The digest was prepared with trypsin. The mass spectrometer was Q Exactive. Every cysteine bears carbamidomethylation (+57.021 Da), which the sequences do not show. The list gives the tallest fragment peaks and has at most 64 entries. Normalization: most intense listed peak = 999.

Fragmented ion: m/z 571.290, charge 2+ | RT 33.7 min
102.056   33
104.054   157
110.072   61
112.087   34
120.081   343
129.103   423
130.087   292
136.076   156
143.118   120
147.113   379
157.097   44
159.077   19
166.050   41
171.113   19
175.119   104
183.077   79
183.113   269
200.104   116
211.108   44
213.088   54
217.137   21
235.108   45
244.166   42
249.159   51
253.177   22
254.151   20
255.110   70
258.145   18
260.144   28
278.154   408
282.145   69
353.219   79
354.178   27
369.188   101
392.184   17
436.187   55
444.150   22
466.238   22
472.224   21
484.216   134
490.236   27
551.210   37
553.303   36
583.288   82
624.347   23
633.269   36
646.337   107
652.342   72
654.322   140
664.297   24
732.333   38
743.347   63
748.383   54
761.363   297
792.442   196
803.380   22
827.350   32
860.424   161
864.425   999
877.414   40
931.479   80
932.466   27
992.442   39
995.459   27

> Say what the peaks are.
147.113 is y1 +K, 278.154 is y2 +M, 490.236 is y4 +PD, 646.337 is y5 +R, 761.363 is y6 +D, 860.424 is y7 +V, 466.238 is y8 2+ +A, 211.108 is b2 +[Gln->pyro-Glu]-QV, 282.145 is b3 +A, 652.342 is b6 +VDR, 864.425 is b8 +PD, 995.459 is b9 +M, 129.103 is y1-H2O, 130.087 is y1-NH3, 260.144 is y2-H2O, 472.224 is y4-H2O, 743.347 is y6-H2O, 183.113 is a2, 254.151 is a3, 624.347 is a6, 143.118 is int VA-CO, 171.113 is int VA, 213.088 is int PD, 369.188 is int DRP, 484.216 is int DRPD, 104.054 is imm M, 112.087 is imm R-NH3

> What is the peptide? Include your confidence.
- [Gln->pyro-Glu]-QVAVDRPDMK: 0.99